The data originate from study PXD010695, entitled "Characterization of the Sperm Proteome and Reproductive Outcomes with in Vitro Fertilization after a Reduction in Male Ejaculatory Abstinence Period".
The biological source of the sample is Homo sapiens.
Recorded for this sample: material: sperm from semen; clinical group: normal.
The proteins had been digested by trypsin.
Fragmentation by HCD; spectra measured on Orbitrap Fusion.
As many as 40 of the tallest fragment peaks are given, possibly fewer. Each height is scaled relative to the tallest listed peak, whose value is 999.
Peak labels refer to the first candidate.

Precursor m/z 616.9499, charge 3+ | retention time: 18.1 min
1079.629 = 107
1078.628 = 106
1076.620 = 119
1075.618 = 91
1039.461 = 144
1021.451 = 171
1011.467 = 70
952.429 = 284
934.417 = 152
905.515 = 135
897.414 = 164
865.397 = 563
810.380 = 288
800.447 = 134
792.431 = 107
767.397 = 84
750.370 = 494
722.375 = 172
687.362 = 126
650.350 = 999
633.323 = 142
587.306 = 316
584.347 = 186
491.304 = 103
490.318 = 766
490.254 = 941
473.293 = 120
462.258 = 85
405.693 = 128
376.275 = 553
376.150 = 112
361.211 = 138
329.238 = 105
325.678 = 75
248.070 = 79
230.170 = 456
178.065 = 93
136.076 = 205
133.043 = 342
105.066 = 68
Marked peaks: 376.275: y1, 490.318: y2, 650.350: y3, 325.678: y3^2, 810.380: y4, 405.693: y4^2, 897.414: y5, 361.211: b1, 490.254: b2, 587.306: b3, 750.370: b4, 865.397: b5, 952.429: b6, 1039.461: b7, 473.293: y2-17, 633.323: y3-17, 934.417: b6-18, 1021.451: b7-18, 462.258: a2, 722.375: a4, 1011.467: a7, 248.070: internal SC[Carbamidomethyl], 376.150: internal PYN[Deamidated], 133.043: immonium C(cam), 136.076: immonium Y, 230.170: intact tag
Candidates, best first:
1) [TMT6plex]-MEPYN[Deamidated]SSC[Carbamidomethyl]C[Carbamidomethyl]NK[TMT6plex] (0.99)
Theoretical neutral mass: 1847.8258 Da; Intensity explained: 84%; Bond coverage: 10 of 10; Taxon: Homo sapiens; Measured neutral mass: 1847.828 Da; Stretches of unproven order: none